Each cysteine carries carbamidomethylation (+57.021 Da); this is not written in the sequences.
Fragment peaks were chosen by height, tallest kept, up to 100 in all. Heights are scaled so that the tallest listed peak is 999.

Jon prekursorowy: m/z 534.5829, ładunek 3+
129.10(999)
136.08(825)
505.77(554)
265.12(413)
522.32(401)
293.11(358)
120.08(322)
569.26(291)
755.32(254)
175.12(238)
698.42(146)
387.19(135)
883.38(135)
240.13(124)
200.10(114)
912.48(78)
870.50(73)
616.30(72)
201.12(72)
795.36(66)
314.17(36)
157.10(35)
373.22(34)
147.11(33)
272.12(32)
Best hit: YEVVDIQGEPHCR
Probability: 90%
Elemental formula: C68H104N20O23S | Calculated mass: 1600.7304 Da | Precursor error: -2.2 ppm | Bond coverage: 5 of 12 | Species: Pseudomonas putida | Residues the ladder does not order: Y1-E2, V3-I6, G8-E9, P10-C12
Fragment annotation:
- 175.12: y1
- 569.26: y4
- 755.32: y6
- 883.38: y7
- 293.11: b2
- 265.12: a2
- 314.17: VVD internal
- 136.08: imm. Y

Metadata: Taxonomy: Pseudomonas putida KT2440. Experimental condition: strain: PaW85 (KT2440 isogenic); material: whole cells; genotype: rluA deletion; medium: M9 glucose + casamino acids; time: mid-log phase. The proteins underwent trypsin digestion. The instrument used was LTQ Orbitrap XL.